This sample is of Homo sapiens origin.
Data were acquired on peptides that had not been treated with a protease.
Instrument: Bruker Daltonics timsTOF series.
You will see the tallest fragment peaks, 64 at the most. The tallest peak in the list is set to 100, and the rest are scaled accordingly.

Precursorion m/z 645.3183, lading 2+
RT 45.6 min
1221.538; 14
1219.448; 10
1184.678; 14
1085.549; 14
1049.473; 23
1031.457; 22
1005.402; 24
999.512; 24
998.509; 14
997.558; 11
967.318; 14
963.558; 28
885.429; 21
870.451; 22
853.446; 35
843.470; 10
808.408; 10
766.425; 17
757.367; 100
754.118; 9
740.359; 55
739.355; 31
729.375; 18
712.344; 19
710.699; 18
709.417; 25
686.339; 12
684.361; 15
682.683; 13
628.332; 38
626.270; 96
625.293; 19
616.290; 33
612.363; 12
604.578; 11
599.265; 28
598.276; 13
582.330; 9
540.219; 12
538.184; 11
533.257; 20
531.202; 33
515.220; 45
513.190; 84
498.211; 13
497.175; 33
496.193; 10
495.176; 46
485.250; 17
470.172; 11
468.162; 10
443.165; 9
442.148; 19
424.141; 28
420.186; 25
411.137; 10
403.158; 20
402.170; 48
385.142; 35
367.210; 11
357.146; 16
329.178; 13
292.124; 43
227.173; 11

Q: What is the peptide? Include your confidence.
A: EENSAIIIQSW
Confidence: 99%

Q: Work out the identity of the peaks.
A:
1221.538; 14 [n/a]
1219.448; 10 [n/a]
1184.678; 14 [n/a]
1085.549; 14 [b10]
1049.473; 23 [n/a]
1031.457; 22 [n/a]
1005.402; 24 [n/a]
999.512; 24 [n/a]
998.509; 14 [b9]
997.558; 11 [n/a]
967.318; 14 [n/a]
963.558; 28 [n/a]
885.429; 21 [n/a]
870.451; 22 [b8]
853.446; 35 [n/a]
843.470; 10 [n/a]
808.408; 10 [n/a]
766.425; 17 [n/a]
757.367; 100 [b7]
754.118; 9 [n/a]
740.359; 55 [n/a]
739.355; 31 [b7-H2O]
729.375; 18 [a7]
712.344; 19 [n/a]
710.699; 18 [n/a]
709.417; 25 [n/a]
686.339; 12 [n/a]
684.361; 15 [n/a]
682.683; 13 [n/a]
628.332; 38 [n/a]
626.270; 96 [b6-H2O]
625.293; 19 [n/a]
616.290; 33 [n/a]
612.363; 12 [n/a]
604.578; 11 [n/a]
599.265; 28 [n/a]
598.276; 13 [n/a]
582.330; 9 [n/a]
540.219; 12 [n/a]
538.184; 11 [n/a]
533.257; 20 [n/a]
531.202; 33 [b5]
515.220; 45 [n/a]
513.190; 84 [b5-H2O]
498.211; 13 [n/a]
497.175; 33 [n/a]
496.193; 10 [n/a]
495.176; 46 [n/a]
485.250; 17 [n/a]
470.172; 11 [n/a]
468.162; 10 [n/a]
443.165; 9 [n/a]
442.148; 19 [b4-H2O]
424.141; 28 [n/a]
420.186; 25 [y3]
411.137; 10 [n/a]
403.158; 20 [y3-NH3]
402.170; 48 [y3-H2O]
385.142; 35 [n/a]
367.210; 11 [n/a]
357.146; 16 [n/a]
329.178; 13 [internal IQS]
292.124; 43 [y2]
227.173; 11 [internal II]